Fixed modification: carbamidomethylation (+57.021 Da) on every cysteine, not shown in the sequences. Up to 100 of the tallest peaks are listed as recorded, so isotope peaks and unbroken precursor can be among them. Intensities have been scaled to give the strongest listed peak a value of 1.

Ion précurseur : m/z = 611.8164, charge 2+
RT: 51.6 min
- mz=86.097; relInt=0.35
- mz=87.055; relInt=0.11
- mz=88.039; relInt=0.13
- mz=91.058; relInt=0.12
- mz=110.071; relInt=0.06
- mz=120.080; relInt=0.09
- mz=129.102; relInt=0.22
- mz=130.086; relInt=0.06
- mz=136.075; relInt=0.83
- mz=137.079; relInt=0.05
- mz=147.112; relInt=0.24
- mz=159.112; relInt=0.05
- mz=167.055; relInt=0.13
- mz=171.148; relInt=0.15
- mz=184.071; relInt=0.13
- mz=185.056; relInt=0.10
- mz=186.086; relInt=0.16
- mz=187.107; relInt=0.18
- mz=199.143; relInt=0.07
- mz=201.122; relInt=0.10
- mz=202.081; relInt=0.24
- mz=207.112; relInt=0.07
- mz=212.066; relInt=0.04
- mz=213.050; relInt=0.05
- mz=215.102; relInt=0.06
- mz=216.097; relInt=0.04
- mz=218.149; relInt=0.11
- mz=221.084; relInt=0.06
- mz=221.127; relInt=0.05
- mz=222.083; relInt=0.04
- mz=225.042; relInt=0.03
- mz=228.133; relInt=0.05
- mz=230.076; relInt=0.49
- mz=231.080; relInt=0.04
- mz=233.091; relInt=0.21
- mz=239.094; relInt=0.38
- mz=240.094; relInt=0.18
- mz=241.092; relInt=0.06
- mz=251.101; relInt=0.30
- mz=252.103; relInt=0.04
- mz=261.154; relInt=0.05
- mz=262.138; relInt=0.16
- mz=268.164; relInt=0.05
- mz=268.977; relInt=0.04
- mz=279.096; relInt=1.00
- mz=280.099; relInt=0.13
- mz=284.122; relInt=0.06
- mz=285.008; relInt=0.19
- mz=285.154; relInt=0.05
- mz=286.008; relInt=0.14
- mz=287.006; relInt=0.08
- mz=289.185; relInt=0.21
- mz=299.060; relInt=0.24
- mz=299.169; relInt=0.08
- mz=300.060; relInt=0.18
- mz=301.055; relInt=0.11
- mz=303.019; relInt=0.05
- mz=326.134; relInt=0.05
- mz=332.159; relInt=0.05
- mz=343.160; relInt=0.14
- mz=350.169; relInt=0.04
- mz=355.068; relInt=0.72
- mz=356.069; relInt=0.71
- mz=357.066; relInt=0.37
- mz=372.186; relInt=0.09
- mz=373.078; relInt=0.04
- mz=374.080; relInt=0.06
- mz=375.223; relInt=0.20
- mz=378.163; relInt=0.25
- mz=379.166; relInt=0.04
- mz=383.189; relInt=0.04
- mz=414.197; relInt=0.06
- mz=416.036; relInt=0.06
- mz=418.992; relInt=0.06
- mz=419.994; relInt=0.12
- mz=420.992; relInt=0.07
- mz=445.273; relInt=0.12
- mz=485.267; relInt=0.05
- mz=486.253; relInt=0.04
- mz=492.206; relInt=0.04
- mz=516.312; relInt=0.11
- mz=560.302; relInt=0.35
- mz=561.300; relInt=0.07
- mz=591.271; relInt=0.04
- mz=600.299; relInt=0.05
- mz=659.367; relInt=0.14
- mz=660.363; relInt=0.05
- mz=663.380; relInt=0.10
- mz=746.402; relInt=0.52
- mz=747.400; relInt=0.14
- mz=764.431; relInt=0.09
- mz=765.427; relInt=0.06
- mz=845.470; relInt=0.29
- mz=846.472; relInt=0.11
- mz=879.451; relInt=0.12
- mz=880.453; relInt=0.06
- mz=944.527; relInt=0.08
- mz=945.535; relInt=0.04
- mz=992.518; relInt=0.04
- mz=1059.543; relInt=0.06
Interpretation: YDVVSVGQLDK (99%)
PTMs: none
Molecular formula: C54H87N13O19
Monoisotopic mass: 1221.6241 Da
Intensity explained: 42%
Bonds covered: 8 of 10
Source protein: YokE-like PH domain-containing protein (NITMOv2_0928, A0A0K2G9U2)
Location: 91-101
Stretches of unproven order: Y1-D2, G7-Q8
What each peak is:
- 279.096: b2
- 136.075: immonium Y
- 746.402: y7
- 560.302: y5
- 86.097: immonium L/I
- 251.101: a2
- 845.470: y8
- 378.163: b3
- 147.112: y1
- 129.102: y1-H2O
- 375.223: y3
- 262.138: y2
- 659.367: y6
- 747.400: y7 isotope
- 88.039: immonium D
- 280.099: b2 isotope
- 846.472: y8 isotope
- 372.186: internal SVGQ
- 299.169: internal GQL
- 944.527: y9
- 561.300: y5 isotope
- 414.197: internal GQLD
- 130.086: y1-NH3
- 137.079: immonium Y isotope
- 285.154: internal VGQ
- 485.267: y4-H2O
- 945.535: y9 isotope
- 379.166: b3 isotope
- 486.253: y4-NH3
- 350.169: a3
- 252.103: a2 isotope

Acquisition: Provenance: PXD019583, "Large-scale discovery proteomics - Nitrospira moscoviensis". Sample species: Nitrospira moscoviensis. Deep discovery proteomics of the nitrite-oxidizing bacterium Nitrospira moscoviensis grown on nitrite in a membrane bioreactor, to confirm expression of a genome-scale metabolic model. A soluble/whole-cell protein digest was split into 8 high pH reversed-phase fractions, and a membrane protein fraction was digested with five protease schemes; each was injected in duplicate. Recorded for this sample: run type: fraction series; strain: M-1; genome: NZ_CP011801.1; material: cells; medium: NOB mineral salts medium with nitrite; setting: membrane bioreactor, steady state; extract: soluble protein fraction, high pH reversed-phase fractionated; fraction: high pH fraction 8. The digesting enzyme was trypsin. For these measurements the instrument was Q Exactive.